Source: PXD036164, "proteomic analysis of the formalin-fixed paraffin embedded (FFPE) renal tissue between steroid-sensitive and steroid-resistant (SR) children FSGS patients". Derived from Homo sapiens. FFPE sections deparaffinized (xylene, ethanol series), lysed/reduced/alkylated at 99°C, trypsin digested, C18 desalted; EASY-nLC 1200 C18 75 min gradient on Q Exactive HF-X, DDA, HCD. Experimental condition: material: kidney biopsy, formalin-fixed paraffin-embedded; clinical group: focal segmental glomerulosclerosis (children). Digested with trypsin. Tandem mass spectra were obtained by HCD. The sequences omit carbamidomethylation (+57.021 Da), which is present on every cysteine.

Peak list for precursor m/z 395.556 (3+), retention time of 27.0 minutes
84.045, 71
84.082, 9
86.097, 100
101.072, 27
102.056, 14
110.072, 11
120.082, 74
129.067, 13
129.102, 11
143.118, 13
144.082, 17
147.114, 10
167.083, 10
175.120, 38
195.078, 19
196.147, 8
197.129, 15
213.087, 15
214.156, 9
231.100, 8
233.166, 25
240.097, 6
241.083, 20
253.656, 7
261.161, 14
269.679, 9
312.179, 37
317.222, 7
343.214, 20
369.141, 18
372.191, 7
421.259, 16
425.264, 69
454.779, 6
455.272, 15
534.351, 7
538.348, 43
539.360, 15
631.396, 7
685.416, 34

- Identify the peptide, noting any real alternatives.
  EEQIFLLHR [99%]

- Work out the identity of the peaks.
  84.045 -> E-H2O immonium, 86.097 -> L/I immonium, 101.072 -> Q immonium, 102.056 -> a1, 110.072 -> H immonium, 120.082 -> F immonium, 175.120 -> y1, 231.100 -> a2, 241.083 -> b2-H2O, 261.161 -> y4-NH3(2+), 269.679 -> y4(2+), 312.179 -> y2, 343.214 -> y5(2+), 369.141 -> b3-H2O, 425.264 -> y3, 455.272 -> y7-NH3(2+), 538.348 -> y4, 685.416 -> y5

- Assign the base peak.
  Ion: L/I immonium. m/z: 86.097. Corresponds to the immonium ion of leucine or isoleucine.

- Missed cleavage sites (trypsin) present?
  None present.

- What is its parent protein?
  Parathyroid hormone/parathyroid hormone-related peptide receptor (PTH1R, Q03431), residues 35 to 43.

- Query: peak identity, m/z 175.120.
  The ion observed at m/z 175.120 is y1. It represents the last residue (R), charge 1+.